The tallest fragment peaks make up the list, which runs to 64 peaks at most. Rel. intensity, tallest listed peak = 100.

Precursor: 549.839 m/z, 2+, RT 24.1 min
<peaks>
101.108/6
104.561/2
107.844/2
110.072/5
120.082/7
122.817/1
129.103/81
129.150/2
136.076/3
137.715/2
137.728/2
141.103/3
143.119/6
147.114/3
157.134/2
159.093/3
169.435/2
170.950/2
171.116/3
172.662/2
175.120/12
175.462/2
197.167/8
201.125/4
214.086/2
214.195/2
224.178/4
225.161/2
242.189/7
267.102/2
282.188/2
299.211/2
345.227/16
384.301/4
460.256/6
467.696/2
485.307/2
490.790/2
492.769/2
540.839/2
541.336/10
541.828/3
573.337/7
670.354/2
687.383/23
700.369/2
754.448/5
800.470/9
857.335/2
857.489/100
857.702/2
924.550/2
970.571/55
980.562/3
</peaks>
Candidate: KLGLNLDAVR (confidence 99%)
PTMs: none; Bond coverage: 8 of 9; Residues whose order the peaks leave open: A8-V9
What each peak is:
<peaks>
101.108/6 = a1
104.561/2 = unassigned
107.844/2 = unassigned
110.072/5 = unassigned
120.082/7 = unassigned
122.817/1 = unassigned
129.103/81 = unassigned
129.150/2 = unassigned
136.076/3 = unassigned
137.715/2 = unassigned
137.728/2 = unassigned
141.103/3 = unassigned
143.119/6 = internal LG-CO
147.114/3 = unassigned
157.134/2 = unassigned
159.093/3 = unassigned
169.435/2 = unassigned
170.950/2 = unassigned
171.116/3 = internal LG
172.662/2 = unassigned
175.120/12 = y1
175.462/2 = unassigned
197.167/8 = unassigned
201.125/4 = unassigned
214.086/2 = unassigned
214.195/2 = a2
224.178/4 = b2-H2O
225.161/2 = b2-NH3
242.189/7 = b2
267.102/2 = unassigned
282.188/2 = b3-NH3
299.211/2 = b3
345.227/16 = y3
384.301/4 = unassigned
460.256/6 = y4
467.696/2 = unassigned
485.307/2 = unassigned
490.790/2 = unassigned
492.769/2 = unassigned
540.839/2 = prec-H2O++
541.336/10 = unassigned
541.828/3 = unassigned
573.337/7 = y5
670.354/2 = y6-NH3
687.383/23 = y6
700.369/2 = unassigned
754.448/5 = b7
800.470/9 = y7
857.335/2 = unassigned
857.489/100 = y8
857.702/2 = unassigned
924.550/2 = b9
970.571/55 = y9
980.562/3 = unassigned
</peaks>

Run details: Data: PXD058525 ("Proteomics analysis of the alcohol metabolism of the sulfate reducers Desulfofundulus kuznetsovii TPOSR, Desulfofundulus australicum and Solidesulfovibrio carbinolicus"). Sample details: material: cells; genotype: wild type; treatment: electron donor: methanol; dose: 20 mM; medium: sulfate basal medium with cobalt and vitamin B12; time: mid-exponential phase. The protein sample was treated with trypsin for digestion. The measurements used Orbitrap Exploris 480 as the mass spectrometer and HCD for fragmentation.